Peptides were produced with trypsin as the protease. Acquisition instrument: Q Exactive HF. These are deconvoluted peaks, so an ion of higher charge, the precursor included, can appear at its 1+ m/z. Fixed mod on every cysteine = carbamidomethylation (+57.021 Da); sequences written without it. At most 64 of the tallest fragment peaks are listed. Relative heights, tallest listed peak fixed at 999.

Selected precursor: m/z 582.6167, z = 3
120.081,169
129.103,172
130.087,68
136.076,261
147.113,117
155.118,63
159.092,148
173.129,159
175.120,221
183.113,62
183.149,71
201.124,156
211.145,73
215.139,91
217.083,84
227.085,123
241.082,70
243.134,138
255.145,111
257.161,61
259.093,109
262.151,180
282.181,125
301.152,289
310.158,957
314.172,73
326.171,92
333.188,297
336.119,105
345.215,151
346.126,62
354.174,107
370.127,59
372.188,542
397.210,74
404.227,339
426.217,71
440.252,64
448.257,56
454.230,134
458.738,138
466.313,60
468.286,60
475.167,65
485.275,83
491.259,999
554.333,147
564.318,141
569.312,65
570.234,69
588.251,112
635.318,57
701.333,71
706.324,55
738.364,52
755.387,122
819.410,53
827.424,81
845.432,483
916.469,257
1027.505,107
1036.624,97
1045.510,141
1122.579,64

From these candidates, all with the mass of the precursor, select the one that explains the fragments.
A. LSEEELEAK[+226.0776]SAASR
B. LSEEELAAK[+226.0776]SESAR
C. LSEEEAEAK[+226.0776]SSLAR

LSEEELEAK[+226.0776]SAASR (A).

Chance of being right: 0.90
Fragment assignments:
mz,ion
173.129,a2
175.120,y1
183.113,b2-H2O
201.124,b2
262.151,y2
314.172,int. LEA
333.188,y3
346.126,int. SEE
404.227,y4
458.738,y7²⁺
475.167,int. SEEE
491.259,y5
588.251,b5
635.318,y10-H2O²⁺
701.333,b6
827.424,y6-H2O
845.432,y6
916.469,y7
1027.505,y8-H2O
1045.510,y8